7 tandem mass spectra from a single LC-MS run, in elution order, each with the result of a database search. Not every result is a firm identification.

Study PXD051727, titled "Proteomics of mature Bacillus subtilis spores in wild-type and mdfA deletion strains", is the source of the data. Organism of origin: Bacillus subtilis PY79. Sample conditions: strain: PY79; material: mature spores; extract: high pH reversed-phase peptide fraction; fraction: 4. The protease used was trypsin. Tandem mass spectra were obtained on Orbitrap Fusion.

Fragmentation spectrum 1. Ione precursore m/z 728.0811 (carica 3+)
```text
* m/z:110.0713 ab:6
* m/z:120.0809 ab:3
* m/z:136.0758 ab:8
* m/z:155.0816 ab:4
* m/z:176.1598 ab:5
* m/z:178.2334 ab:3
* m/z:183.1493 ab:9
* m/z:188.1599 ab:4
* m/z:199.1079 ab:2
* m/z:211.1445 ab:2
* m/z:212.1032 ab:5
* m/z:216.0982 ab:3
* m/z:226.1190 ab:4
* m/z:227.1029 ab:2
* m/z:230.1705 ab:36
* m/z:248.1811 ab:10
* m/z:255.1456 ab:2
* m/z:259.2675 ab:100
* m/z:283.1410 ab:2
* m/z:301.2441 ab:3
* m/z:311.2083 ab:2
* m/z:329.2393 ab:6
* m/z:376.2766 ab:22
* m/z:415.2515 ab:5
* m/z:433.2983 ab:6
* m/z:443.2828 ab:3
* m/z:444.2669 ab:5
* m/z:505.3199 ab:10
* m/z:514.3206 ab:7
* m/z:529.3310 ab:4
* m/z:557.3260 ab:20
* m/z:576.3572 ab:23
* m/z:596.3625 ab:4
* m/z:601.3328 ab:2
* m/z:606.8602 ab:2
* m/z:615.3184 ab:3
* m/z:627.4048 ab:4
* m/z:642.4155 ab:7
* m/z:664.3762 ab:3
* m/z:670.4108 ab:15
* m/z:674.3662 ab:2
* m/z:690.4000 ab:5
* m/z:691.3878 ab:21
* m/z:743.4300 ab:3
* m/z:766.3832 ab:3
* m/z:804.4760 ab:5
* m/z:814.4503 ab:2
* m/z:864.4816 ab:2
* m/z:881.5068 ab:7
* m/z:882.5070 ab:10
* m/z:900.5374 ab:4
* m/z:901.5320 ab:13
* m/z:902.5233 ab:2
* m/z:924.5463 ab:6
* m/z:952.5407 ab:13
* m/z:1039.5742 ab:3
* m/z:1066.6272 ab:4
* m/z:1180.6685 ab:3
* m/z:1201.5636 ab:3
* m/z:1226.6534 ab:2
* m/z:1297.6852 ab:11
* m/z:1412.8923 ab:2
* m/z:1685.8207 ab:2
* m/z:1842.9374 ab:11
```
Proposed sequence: (+229.16)-VNNIGPGAINTPIN(+0.98)AEK(+229.16) with an M+1 precursor (prob. 75%); else (+229.16)-VNNIGPGAIN(+0.98)TPINAEK(+229.16) with an M+1 precursor (prob. 10%); else (+229.16)-VNNIGPGAIN(+0.98)TPIN(+0.98)AEK(+229.16) (prob. 5%)
Either deamidation, or the instrument picked a heavier isotope.
Identified fragments under the best match: 212.1032 [int(GPG)], 226.1190 [int(PGA)], 230.1705 [cleaved tag], 283.1410 [int(GPGA)], 301.2441 [a1], 329.2393 [b1], 376.2766 [y1], 443.2828 [b2], 505.3199 [y2], 529.3310 [a3], 557.3260 [b3], 576.3572 [y3], 642.4155 [a4], 670.4108 [b4], 691.3878 [y4], 804.4760 [y5], 864.4816 [b7-NH3], 881.5068 [b7], 882.5070 [b7 isotope], 924.5463 [a8], 952.5407 [b8]

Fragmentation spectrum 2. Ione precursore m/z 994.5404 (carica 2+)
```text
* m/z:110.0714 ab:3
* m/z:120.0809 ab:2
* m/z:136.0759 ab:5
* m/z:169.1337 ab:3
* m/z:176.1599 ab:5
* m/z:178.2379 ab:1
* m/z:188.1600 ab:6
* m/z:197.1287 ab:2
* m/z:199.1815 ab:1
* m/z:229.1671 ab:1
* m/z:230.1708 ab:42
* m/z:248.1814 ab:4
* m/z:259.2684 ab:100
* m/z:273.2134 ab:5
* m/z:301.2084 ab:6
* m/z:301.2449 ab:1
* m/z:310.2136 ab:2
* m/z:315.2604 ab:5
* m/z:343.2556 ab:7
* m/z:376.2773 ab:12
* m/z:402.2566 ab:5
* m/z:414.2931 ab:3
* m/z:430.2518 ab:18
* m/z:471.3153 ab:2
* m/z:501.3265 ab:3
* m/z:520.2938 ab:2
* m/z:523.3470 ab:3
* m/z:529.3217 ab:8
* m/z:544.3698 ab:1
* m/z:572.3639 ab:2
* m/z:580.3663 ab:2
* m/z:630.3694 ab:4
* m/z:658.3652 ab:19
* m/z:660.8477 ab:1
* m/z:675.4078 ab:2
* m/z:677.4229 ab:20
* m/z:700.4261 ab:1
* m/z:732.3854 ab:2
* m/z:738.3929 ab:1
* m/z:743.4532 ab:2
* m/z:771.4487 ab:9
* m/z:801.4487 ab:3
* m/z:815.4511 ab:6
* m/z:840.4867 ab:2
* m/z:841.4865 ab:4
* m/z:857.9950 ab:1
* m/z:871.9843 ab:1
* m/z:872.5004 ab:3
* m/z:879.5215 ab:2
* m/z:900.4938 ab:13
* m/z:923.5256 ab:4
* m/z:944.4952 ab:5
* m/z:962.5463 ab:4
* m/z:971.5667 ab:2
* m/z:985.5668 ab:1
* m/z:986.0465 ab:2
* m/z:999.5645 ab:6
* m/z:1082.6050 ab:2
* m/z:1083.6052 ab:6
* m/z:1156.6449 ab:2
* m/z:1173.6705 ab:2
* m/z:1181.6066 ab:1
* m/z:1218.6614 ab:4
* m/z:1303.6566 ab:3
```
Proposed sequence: (+229.16)-AEVEIEVM(+15.99)YPGFK(+229.16) with an M+2 precursor (prob. 99%)
Identified fragments: 120.0809 [imm. F], 136.0759 [imm. Y], 230.1708 [cleaved tag], 273.2134 [a1], 301.2084 [b1], 376.2773 [y1], 402.2566 [a2], 430.2518 [b2], 501.3265 [a3], 523.3470 [y2], 529.3217 [b3], 580.3663 [y3], 630.3694 [a4], 658.3652 [b4], 677.4229 [y4], 743.4532 [a5], 771.4487 [b5], 840.4867 [y5], 841.4865 [y5 isotope], 872.5004 [a6], 900.4938 [b6], 923.5256 [y6-CH4SO], 971.5667 [a7], 999.5645 [b7], 1082.6050 [b8-CH4SO], 1083.6052 [b8-CH4SO isotope]

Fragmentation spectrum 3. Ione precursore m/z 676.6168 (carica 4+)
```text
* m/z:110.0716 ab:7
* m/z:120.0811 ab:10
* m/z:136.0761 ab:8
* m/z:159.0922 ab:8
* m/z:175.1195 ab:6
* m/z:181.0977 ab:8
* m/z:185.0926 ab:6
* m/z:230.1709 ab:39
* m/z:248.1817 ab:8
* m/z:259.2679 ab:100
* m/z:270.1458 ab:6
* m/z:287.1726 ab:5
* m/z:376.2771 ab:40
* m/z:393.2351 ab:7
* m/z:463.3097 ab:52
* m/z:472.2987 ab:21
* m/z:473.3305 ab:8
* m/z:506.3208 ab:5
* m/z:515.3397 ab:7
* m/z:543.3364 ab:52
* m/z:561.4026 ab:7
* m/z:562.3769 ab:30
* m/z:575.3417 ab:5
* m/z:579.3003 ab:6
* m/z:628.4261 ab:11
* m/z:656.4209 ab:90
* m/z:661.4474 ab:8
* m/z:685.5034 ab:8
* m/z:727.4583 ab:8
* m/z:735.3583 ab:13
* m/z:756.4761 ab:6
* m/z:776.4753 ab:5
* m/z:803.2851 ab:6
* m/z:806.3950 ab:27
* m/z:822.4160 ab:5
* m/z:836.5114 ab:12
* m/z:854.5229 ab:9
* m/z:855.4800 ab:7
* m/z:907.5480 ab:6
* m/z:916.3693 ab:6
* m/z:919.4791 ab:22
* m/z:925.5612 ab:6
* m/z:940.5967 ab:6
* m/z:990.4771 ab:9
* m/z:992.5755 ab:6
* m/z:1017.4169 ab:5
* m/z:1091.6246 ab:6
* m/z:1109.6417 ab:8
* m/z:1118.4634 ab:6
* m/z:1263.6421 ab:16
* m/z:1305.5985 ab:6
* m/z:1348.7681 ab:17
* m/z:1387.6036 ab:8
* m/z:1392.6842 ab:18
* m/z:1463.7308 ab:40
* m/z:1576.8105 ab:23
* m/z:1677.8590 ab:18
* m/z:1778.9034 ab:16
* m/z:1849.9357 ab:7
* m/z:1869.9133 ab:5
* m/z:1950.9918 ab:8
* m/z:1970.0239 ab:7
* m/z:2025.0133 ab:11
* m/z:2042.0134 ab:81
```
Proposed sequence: (+229.16)-LEALPTATTLAEYSSQDVVSK(+229.16) with a sodium ion in place of a proton (+21.982 Da) (unlocalised) (prob. 90%)
Identified fragments: 136.0761 [imm. Y], 230.1709 [cleaved tag], 270.1458 [int(PTA)], 376.2771 [y1], 463.3097 [y2], 472.2987 [b2], 515.3397 [a3], 543.3364 [b3], 562.3769 [y3], 628.4261 [a4], 656.4209 [b4], 661.4474 [y4], 836.5114 [b6-H2O], 854.5229 [b6], 907.5480 [b7-H2O], 925.5612 [b7], 1109.6417 [b9-H2O], 1263.6421 [y9], 1392.6842 [y10], 1463.7308 [y11], 1576.8105 [y12], 1677.8590 [y13], 1778.9034 [y14], 1849.9357 [y15], 1950.9918 [y16], 2025.0133 [b17-H2O]

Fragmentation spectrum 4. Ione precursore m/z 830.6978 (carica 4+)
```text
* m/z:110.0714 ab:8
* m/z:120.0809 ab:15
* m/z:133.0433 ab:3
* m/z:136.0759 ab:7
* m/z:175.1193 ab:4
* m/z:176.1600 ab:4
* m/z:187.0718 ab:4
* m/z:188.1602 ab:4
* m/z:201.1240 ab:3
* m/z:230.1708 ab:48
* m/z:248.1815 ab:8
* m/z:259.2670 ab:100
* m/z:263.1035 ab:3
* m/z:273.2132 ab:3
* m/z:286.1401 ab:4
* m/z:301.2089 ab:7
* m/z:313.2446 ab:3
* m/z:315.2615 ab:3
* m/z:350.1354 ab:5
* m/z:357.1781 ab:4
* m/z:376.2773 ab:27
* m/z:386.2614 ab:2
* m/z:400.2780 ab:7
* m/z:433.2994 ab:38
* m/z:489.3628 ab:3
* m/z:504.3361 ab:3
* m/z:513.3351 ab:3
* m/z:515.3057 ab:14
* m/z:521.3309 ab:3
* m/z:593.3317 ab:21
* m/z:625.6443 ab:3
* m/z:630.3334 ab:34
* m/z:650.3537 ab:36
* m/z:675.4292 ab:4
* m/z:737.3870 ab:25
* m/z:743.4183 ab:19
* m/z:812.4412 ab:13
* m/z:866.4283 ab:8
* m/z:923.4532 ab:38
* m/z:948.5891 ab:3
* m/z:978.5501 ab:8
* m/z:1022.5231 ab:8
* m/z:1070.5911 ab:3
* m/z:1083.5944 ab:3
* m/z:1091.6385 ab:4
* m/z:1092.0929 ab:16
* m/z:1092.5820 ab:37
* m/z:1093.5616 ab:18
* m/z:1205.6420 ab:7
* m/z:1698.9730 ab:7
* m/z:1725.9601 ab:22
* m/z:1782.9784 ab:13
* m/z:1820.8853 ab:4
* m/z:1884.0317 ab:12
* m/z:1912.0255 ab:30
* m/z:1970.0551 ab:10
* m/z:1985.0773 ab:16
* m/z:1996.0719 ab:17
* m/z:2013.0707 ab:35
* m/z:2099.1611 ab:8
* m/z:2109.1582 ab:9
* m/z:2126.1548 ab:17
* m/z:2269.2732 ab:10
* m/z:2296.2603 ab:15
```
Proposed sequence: (+229.16)-AVDDLSFDIYK(+229.16)GETLGLVGESGC(+57.02)GK(+229.16) with an M+2 precursor (prob. 99%)
Identified fragments: 120.0809 [imm. F], 133.0433 [imm. C(cam)], 136.0759 [imm. Y], 187.0718 [int(GE)], 201.1240 [int(LS)], 230.1708 [cleaved tag], 263.1035 [int(FD)], 273.2132 [a1], 286.1401 [int(VGE)], 301.2089 [b1], 350.1354 [int(SFD)], 376.2773 [y1], 400.2780 [b2], 433.2994 [y2], 515.3057 [b3], 521.3309 [int(YK(+229.16))], 593.3317 [y3], 630.3334 [b4], 650.3537 [y4], 737.3870 [y5], 743.4183 [b5], 812.4412 [b6-H2O], 866.4283 [y6], 923.4532 [y7], 1022.5231 [y8], 1092.0929 [b16^2+], 1205.6420 [b9], 1725.9601 [b11], 1782.9784 [b12], 1884.0317 [a13], 1912.0255 [b13], 1985.0773 [a14], 2013.0707 [b14], 2126.1548 [b15], 2296.2603 [b17]

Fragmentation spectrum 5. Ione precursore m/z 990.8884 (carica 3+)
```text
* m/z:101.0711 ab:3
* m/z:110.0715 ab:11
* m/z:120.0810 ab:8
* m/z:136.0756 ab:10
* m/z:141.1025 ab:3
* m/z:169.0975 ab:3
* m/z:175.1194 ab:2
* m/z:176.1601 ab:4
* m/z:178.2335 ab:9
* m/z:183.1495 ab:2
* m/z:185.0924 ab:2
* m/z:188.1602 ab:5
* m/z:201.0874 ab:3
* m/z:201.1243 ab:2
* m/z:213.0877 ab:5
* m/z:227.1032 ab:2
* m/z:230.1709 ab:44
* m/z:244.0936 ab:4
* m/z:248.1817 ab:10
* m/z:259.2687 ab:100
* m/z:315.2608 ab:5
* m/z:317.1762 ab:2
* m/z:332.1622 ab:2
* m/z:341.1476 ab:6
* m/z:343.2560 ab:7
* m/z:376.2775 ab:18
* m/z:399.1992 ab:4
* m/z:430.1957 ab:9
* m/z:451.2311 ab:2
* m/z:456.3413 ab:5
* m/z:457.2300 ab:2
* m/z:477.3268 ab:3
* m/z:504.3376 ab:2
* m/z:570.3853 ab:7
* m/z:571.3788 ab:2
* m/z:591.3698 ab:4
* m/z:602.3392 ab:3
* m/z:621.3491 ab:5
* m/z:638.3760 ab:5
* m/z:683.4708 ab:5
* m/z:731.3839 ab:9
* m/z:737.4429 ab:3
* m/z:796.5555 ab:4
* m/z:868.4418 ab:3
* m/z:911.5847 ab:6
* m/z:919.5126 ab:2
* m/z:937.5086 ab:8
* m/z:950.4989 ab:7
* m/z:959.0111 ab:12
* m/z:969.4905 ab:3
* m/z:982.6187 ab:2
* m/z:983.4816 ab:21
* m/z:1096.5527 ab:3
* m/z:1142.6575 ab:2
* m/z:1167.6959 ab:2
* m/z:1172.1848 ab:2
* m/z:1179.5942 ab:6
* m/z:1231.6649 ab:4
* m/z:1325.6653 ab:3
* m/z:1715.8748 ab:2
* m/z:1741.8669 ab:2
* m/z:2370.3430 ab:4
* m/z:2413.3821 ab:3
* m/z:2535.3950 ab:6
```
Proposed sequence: (+229.16)-LLNIIDANAVLDK(+229.16)ESSQSAVPDQA with an M+1 precursor (prob. 85%); else anything else (prob. 15%)
Identified fragments: 101.0711 [imm. Q], 201.0874 [y2-NH3], 230.1709 [cleaved tag], 315.2608 [a1], 343.2560 [b1], 430.1957 [y4], 456.3413 [b2], 570.3853 [b3], 683.4708 [b4], 796.5555 [b5], 911.5847 [b6], 982.6187 [b7], 1167.6959 [b9], 2370.3430 [b18]

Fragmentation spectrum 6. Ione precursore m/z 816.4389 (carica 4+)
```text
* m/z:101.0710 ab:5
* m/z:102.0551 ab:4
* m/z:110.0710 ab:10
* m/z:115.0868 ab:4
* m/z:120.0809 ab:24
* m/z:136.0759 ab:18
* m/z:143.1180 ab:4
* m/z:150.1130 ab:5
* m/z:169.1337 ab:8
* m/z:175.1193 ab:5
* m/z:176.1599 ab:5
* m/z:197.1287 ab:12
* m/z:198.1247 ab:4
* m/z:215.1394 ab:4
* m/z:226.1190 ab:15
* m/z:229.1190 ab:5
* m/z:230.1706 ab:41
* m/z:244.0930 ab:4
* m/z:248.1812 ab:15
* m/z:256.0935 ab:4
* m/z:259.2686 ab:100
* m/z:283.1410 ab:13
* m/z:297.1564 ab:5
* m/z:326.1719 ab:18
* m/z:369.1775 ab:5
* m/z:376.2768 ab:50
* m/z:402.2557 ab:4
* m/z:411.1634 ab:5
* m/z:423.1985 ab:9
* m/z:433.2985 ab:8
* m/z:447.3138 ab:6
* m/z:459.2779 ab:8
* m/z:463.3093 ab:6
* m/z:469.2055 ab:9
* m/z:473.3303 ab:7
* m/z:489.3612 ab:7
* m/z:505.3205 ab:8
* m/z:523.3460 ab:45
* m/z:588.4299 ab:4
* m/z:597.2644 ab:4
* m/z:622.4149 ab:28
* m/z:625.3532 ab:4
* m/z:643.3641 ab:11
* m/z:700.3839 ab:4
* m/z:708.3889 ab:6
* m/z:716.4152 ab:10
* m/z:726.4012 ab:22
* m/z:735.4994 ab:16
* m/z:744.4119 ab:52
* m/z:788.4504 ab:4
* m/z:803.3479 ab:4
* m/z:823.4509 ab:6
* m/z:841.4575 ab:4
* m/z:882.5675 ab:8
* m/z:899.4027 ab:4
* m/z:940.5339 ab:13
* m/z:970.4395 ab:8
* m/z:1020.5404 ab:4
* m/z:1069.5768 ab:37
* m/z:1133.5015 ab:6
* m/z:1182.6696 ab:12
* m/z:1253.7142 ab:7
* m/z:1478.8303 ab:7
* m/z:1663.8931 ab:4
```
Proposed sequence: (+229.16)-TAGPSTPVEITGLN(+0.98)DVPQAGDQFLVFK(+229.16) with an M+2 precursor (prob. 75%); else (+229.16)-TAGPSTPVEITGLNDVPQAGDQFLVFK(+229.16) with an M+3 precursor (prob. 15%)
Either deamidation, or the instrument picked a heavier isotope.
Identified fragments under the best match: 101.0710 [imm. Q], 102.0551 [imm. E], 120.0809 [imm. F], 169.1337 [int(PV-CO)], 197.1287 [int(PV)], 198.1247 [int(PQ-CO)], 215.1394 [int(IT)], 226.1190 [int(PQ)], 229.1190 [int(VE)], 230.1706 [cleaved tag], 244.0930 [int(DQ)], 297.1564 [int(PQA)], 326.1719 [int(PVE)], 376.2768 [y1], 402.2557 [b2], 459.2779 [b3], 469.2055 [int(PQAGD)], 523.3460 [y2], 597.2644 [int(PQAGDQ)], 622.4149 [y3], 625.3532 [b5-H2O], 643.3641 [b5], 716.4152 [a6], 726.4012 [b6-H2O], 735.4994 [y4], 744.4119 [b6], 823.4509 [b7-H2O], 841.4575 [b7], 882.5675 [y5], 940.5339 [b8], 1069.5768 [b9], 1182.6696 [b10], 1253.7142 [y9], 1478.8303 [y11]

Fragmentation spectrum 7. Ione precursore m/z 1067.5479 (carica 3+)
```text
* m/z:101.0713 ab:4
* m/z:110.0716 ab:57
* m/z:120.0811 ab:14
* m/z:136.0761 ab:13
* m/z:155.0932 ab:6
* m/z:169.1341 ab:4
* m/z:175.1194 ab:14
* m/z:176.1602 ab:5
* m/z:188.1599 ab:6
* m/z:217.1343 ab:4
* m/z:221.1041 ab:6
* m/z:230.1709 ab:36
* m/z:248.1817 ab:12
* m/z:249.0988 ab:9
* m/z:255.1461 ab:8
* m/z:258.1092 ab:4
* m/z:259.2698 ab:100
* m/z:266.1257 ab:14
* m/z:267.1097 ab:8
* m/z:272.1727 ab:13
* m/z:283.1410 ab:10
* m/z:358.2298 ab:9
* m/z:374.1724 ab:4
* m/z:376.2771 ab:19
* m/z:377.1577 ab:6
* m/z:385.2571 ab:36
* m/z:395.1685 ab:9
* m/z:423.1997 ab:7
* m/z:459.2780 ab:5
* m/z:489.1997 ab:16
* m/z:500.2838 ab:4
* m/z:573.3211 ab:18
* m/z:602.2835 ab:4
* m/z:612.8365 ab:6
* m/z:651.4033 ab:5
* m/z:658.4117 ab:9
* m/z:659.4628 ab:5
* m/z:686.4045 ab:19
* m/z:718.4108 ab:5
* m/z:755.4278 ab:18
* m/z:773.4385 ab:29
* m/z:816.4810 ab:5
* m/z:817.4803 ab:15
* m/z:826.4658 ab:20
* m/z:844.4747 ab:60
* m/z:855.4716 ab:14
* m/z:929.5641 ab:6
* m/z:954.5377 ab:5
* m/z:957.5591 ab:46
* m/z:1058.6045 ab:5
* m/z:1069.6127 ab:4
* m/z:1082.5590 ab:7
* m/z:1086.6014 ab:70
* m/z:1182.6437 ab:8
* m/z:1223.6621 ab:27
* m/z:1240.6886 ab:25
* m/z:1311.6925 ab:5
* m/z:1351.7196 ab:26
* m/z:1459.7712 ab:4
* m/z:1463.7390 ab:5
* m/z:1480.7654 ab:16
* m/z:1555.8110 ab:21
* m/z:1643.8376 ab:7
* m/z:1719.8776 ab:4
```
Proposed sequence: (+229.16)-QTNLSALEHQEYPFEDLVNQLDLPR with an M+2 precursor (prob. 99%)
Identified fragments: 101.0713 [imm. Q], 110.0716 [imm. H], 120.0811 [imm. F], 136.0761 [imm. Y], 175.1194 [y1], 230.1709 [cleaved tag], 249.0988 [int(EH-H2O)], 255.1461 [y2-NH3], 258.1092 [int(QE)], 266.1257 [int(HQ)], 267.1097 [int(EH)], 272.1727 [y2], 358.2298 [b1], 374.1724 [int(PFE)], 377.1577 [int(EHQ-H2O)], 385.2571 [y3], 395.1685 [int(EHQ)], 459.2780 [b2], 489.1997 [int(PFED)], 500.2838 [y4], 573.3211 [b3], 602.2835 [int(PFEDL)], 658.4117 [a4], 686.4045 [b4], 755.4278 [b5-H2O], 773.4385 [b5], 816.4810 [a6], 817.4803 [a6 isotope], 826.4658 [b6-H2O], 844.4747 [b6], 855.4716 [y7], 929.5641 [a7], 954.5377 [y8], 957.5591 [b7], 1058.6045 [a8], 1086.6014 [b8], 1182.6437 [y10], 1223.6621 [b9], 1311.6925 [y11], 1351.7196 [b10], 1463.7390 [b11-NH3], 1480.7654 [b11], 1555.8110 [y13], 1643.8376 [b12]